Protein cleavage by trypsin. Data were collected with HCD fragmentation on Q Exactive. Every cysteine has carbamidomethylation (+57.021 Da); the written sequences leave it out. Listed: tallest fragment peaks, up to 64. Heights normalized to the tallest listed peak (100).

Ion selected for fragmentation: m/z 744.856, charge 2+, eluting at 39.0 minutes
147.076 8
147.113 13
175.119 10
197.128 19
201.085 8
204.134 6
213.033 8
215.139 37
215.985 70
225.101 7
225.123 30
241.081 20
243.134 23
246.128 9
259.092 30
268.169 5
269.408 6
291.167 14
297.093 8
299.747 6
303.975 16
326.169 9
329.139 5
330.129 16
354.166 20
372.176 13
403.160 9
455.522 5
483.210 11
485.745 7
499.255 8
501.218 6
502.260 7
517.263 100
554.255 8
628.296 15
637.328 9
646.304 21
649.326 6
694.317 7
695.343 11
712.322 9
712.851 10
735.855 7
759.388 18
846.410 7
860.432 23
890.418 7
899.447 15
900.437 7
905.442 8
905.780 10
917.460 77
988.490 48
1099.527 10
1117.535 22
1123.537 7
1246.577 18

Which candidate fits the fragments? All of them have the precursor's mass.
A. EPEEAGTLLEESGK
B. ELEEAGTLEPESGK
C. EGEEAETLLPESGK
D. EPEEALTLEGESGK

Pick B, ELEEAGTLEPESGK.

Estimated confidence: confident
Peak labels:
147.11,y1
201.09,internal-EA
204.13,y2
215.14,a2
225.12,b2-H2O
241.08,internal-EE-H2O
243.13,b2
259.09,internal-EE
291.17,y3
330.13,internal-EEA
354.17,b3-H2O
372.18,b3
483.21,b4-H2O
485.75,y10-H2O++
499.26,y5-H2O
501.22,b4
517.26,y5
628.30,y6-H2O
646.30,y6
712.32,b7-H2O
735.86,parent-H2O++
759.39,y7
860.43,y8
899.45,y9-H2O
900.44,y9-NH3
917.46,y9
988.49,y10
1099.53,y11-H2O
1117.54,y11
1246.58,y12